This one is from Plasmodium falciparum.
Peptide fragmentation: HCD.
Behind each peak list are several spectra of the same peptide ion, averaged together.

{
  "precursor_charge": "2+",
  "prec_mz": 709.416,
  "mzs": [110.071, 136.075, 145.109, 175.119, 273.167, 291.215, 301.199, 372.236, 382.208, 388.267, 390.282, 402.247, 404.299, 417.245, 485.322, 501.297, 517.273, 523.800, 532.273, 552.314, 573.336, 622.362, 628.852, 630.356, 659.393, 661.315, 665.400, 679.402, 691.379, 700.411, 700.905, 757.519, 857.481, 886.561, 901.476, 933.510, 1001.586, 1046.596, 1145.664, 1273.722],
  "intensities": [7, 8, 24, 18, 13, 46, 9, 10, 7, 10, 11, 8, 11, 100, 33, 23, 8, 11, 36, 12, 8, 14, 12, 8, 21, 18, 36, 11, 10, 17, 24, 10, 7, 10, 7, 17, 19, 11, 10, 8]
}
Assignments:
  175.12 y1
  417.25 y3
  532.27 y4
  661.32 y5
  933.51 y6
  1046.60 y7
  523.80 y7^2
  1145.66 y8
  573.34 y8^2
  273.17 b1
  372.24 b2
  485.32 b3
  757.52 b4
  886.56 b5
  1001.59 b6
  501.30 b6^2
  622.36 b8^2
  700.41 p-H2O^2
  700.91 p-NH3^2
  402.25 internal-K[iTRAQ4plex]E
  517.27 internal-K[iTRAQ4plex]ED
  630.36 internal-IK[iTRAQ4plex]ED
  145.11 tag ion
Peptide call: [iTRAQ4plex]-QVIK[iTRAQ4plex]EDLER (confidence 99%)
PTMs: an iTRAQ 4-plex tag on the N-terminus and an iTRAQ 4-plex tag on K4 | Monoisotopic mass: 1416.8180 Da | Explained intensity: 66% | Bonds covered: 7 of 8 | Residues the ladder does not order: L7-E8